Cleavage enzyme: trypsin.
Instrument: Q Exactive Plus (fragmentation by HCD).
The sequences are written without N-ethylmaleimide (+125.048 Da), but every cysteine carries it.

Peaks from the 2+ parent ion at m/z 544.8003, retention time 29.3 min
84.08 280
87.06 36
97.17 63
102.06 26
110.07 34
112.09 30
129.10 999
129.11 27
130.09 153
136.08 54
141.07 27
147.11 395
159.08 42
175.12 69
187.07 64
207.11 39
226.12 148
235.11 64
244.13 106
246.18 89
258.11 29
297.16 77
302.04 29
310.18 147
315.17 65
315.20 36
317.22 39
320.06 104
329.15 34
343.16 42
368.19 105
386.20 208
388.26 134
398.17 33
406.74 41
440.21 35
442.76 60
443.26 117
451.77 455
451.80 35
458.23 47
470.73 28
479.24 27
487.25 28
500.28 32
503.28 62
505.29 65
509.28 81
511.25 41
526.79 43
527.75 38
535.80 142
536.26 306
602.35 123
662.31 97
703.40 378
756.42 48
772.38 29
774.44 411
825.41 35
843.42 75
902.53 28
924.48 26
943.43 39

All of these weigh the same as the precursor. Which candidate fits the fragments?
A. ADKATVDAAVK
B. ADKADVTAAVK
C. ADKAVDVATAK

ADKATVDAAVK (A).

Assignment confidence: firm, 99%
Fragment ions:
147.11 y1 +K
246.18 y2 +V
317.22 y3 +A
388.26 y4 +A
503.28 y5 +D
602.35 y6 +V
703.40 y7 +T
774.44 y8 +A
902.53 y9 +K
451.77 y9^2+
509.28 y10^2+ +D
187.07 b2 +AD
315.17 b3 +K
386.20 b4 +A
487.25 b5 +T
244.13 b5^2+
772.38 b8 +VDA
843.42 b9 +A
129.10 y1-18
130.09 y1-17
756.42 y8-18
442.76 y9-18^2+
443.26 y9-17^2+
500.28 y10-18^2+
297.16 b3-18
368.19 b4-18
825.41 b9-18
924.48 b10-18
159.08 a2
535.80 precursor-18^2+
258.11 DAA internal
84.08 imm K-17